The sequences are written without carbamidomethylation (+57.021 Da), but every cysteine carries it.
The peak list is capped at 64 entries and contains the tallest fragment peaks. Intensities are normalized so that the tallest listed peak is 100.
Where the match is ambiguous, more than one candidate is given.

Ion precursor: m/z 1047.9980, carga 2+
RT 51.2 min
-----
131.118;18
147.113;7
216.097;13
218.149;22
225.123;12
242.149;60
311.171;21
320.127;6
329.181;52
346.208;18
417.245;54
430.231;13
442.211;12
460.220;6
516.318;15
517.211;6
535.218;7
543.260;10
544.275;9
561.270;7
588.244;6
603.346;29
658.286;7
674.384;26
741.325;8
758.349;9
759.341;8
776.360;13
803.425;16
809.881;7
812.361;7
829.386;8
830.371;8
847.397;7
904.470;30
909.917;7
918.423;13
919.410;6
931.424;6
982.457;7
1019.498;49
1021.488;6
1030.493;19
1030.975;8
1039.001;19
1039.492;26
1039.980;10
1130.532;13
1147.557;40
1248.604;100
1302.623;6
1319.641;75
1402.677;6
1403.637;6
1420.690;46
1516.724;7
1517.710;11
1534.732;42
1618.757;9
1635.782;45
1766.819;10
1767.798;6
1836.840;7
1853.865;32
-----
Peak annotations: 147.113: y1, 216.097: QS internal, 218.149: y2, 225.123: b2-NH3, 242.149: b2, 311.171: b3-H2O, 320.127: SMT internal, 329.181: b3, 346.208: y3, 417.245: y4, 442.211: b4-H2O, 460.220: b4, 516.318: y5, 543.260: b5-H2O, 561.270: b5, 603.346: y6, 658.286: b6-NH3, 674.384: y7, 758.349: b7-H2O, 759.341: b7-NH3, 776.360: b7, 803.425: y8, 809.881: y16-NH3^2+, 829.386: b8-H2O, 830.371: b8-NH3, 847.397: b8, 904.470: y9, 918.423: y18-H2O^2+, 931.424: b9-NH3, 982.457: y19-H2O^2+, 1019.498: y10, 1039.001: parent-H2O^2+, 1039.492: parent-NH3^2+, 1130.532: y11-NH3, 1147.557: y11, 1248.604: y12, 1302.623: y13-NH3, 1319.641: y13, 1402.677: y14-H2O, 1420.690: y14, 1516.724: y15-H2O, 1517.710: y15-NH3, 1534.732: y15, 1618.757: y16-NH3, 1635.782: y16, 1766.819: y17, 1836.840: y18-NH3, 1853.865: y18
Likeliest peptide: IQSMTNTATQDTEASVAQAK
Posterior probability: 0.99
Alternatives: none
Mods: none | Formula: C84H143N25O35S | Mass error: -4.0 ppm | Protein: 4-hydroxy-3-methylbut-2-en-1-yl diphosphate synthase (flavodoxin) (ispG, A0A6N2WAY4) | Position in protein: 29-48 | Organism: Bacteroides intestinalis | Neutral mass: 2093.981 Da | Residues whose order the peaks leave open: I1-Q2

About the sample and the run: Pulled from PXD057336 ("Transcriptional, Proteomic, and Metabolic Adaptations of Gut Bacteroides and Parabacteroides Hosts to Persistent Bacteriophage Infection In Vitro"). The digestion used trypsin. How were the spectra acquired? On Orbitrap Exploris 480, using HCD.